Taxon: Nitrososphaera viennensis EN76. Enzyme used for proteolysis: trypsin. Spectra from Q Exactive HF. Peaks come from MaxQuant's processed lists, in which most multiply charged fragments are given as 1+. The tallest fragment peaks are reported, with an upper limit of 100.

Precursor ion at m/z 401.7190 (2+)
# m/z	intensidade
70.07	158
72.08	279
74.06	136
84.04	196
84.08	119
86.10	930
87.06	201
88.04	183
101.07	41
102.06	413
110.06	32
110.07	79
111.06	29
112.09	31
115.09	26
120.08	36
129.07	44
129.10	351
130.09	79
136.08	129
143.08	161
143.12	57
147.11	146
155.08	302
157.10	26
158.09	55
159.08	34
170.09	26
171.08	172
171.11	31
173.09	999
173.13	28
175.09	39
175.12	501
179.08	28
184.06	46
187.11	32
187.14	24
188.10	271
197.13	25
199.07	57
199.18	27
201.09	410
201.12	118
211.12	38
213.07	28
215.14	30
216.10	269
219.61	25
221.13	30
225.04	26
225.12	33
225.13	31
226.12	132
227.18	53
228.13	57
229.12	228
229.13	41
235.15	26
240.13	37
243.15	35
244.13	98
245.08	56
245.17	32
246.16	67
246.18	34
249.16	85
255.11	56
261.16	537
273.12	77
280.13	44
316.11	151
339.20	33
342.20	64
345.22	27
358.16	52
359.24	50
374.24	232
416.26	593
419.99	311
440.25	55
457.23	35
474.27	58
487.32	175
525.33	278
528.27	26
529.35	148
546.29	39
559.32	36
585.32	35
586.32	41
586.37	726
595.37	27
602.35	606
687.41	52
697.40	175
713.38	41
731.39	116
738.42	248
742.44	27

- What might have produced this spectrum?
  #1 AEDLLNK [confident]

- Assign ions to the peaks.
  imm(E-H2O) = 84.04, imm(K-NH3) = 84.08, imm(L/I) = 86.10, imm(N) = 87.06, imm(D) = 88.04, imm(E) = 102.06, y1-H2O = 129.10, y1-NH3 = 130.09, y1 = 147.11, a2 = 173.09, b2 = 201.09, y2-H2O = 243.15, y2-NH3 = 244.13, y2 = 261.16, b3 = 316.11, internal DLL = 342.20, internal EDL = 358.16, y3 = 374.24, y4 = 487.32, y5-NH3 = 585.32, y5 = 602.35, y6-H2O = 713.38, y6 = 731.39

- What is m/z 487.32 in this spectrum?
  Peak m/z 487.32 -> y4: the last 4 residues (LLNK), charge 1+.

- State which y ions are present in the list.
  y1, y2, y3, y4, y5 and y6.

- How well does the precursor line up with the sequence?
  Computed m/z 401.7189, giving +0.3 ppm error.

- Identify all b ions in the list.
  b2 and b3.